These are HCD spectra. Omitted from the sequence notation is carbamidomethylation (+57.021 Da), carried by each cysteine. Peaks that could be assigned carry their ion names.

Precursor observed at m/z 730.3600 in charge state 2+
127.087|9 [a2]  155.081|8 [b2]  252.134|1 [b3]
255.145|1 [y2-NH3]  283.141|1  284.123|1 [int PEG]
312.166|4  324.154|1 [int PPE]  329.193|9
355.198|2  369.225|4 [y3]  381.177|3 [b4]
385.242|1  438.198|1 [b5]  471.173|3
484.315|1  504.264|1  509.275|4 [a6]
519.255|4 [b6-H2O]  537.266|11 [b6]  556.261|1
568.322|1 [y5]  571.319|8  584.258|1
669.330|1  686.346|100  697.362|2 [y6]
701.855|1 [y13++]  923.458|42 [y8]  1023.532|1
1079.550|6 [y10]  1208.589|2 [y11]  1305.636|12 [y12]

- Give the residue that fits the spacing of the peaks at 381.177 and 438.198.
  Gap of 57.021 observed, consistent with residue mass 57.021 for glycine (G).

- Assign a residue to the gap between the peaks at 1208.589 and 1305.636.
  Gap: 97.047 | Match: proline (P) | Residue mass: 97.053

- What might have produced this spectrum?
  GPPEGVPEEAQPPR (confidence 99%)

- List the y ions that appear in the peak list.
  y3, y5, y6, y8, y10, y11, y12 and y13.

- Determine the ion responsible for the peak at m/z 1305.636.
  Assignment for m/z 1305.636: y12, i.e. the last 12 residues (PEGVPEEAQPPR), charge 1+.